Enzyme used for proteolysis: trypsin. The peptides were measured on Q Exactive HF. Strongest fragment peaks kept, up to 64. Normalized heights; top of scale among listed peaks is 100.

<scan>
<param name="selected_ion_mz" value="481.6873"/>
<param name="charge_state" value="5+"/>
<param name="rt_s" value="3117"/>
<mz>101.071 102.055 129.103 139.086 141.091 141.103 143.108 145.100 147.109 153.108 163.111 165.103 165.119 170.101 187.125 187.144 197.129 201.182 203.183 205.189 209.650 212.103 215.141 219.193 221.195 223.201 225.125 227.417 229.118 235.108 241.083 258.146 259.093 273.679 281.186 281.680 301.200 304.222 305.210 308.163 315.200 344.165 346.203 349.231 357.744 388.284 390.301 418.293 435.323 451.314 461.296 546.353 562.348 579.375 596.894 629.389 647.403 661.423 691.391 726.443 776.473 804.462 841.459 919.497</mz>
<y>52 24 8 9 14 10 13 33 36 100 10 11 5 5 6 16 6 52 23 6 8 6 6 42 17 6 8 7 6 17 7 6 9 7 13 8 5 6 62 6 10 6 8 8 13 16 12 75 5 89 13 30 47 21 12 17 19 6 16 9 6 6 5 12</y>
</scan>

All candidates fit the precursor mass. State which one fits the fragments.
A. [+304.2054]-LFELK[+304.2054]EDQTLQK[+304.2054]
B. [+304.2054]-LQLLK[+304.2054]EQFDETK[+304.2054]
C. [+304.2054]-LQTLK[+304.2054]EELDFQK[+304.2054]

C
Compare the matched b and y ions: 3 for A, 3 for B and 9 for C.

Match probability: 99%
Assigned peaks: 101.071 immonium Q, 102.055 immonium E, 281.680 y2-NH3++, 305.210 intact tag, 390.301 a1, 418.293 b1, 451.314 y1, 546.353 b2, 562.348 y2-NH3, 579.375 y2, 596.894 b5++, 629.389 b3-H2O, 647.403 b3, 661.423 b6++, 691.391 K[+304.2054]EE internal, 726.443 y3, 776.473 TLK[+304.2054]E internal, 841.459 y4